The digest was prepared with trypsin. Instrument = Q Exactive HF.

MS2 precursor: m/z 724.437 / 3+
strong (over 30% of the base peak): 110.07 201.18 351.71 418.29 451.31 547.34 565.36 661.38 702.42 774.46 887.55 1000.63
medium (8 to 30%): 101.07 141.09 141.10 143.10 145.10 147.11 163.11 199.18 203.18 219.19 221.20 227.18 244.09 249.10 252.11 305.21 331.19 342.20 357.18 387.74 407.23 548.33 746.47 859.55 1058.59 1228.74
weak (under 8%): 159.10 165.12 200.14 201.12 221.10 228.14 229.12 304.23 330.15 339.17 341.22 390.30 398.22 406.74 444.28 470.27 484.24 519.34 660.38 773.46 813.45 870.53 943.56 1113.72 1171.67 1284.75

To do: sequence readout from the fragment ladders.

Converting the precursor at m/z 724.437 (3+) to neutral mass gives 2170.289 Da.

y ions: C-terminus first, starting mass water plus a proton (19.018):
y1 451.31: +432.29 = K(+304.21)
y2 565.36: +114.05 = N
y3 702.42: +137.06 = H
y5 943.56: +241.14 = a gap (could be L/I + Q, in either order)
y6 1058.59: +115.03 = D
y7 1171.67: +113.08 = L/I
y8 1284.75: +113.08 = L/I
Subtracting the last y ion from MH+: 886.55 = an unread stretch

b ladder (N-terminus first), start = proton (1.007):
b1 418.29: +417.28 = L/I with the terminal +304.21
b2 547.34: +129.05 = E
b3 661.38: +114.04 = N
b4 774.46: +113.08 = L/I
b5 887.55: +113.09 = L/I
b6 1000.63: +113.08 = L/I
b7 1113.72: +113.09 = L/I
b8 1228.74: +115.02 = D

These steps get as far as (itraq8)-LENLLLLD{241.14}HNK(itraq8), leaving the gaps open. Any L could be I.

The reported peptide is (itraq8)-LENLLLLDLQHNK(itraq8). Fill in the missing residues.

Gap 241.14 -> LQ (241.143)
Its calculated mass is 2170.294 Da, and the precursor gives 2170.289.

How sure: very strong
Annotated peaks: 451.31 -> y1 | 565.36 -> y2 | 702.42 -> y3 | 351.71 -> y3++ | 943.56 -> y5 | 1058.59 -> y6 | 1171.67 -> y7 | 1284.75 -> y8 | 418.29 -> b1 | 547.34 -> b2 | 661.38 -> b3 | 774.46 -> b4 | 887.55 -> b5 | 1000.63 -> b6 | 1113.72 -> b7 | 1228.74 -> b8 | 548.33 -> y2-NH3 | 813.45 -> y4-NH3 | 407.23 -> y4-NH3++ | 870.53 -> b5-NH3 | 390.30 -> a1 | 519.34 -> a2 | 746.47 -> a4 | 859.55 -> a5 | 199.18 -> internal LL-CO | 200.14 -> internal NL-CO | 201.12 -> internal LD-CO | 227.18 -> internal LL | 228.14 -> internal NL | 229.12 -> internal LD | 244.09 -> internal EN | 252.11 -> internal HN | 339.17 -> internal ENL-H2O | 341.22 -> internal NLL | 342.20 -> internal LLD | 357.18 -> internal ENL | 101.07 -> imm Q | 110.07 -> imm H | 305.21 -> tag ion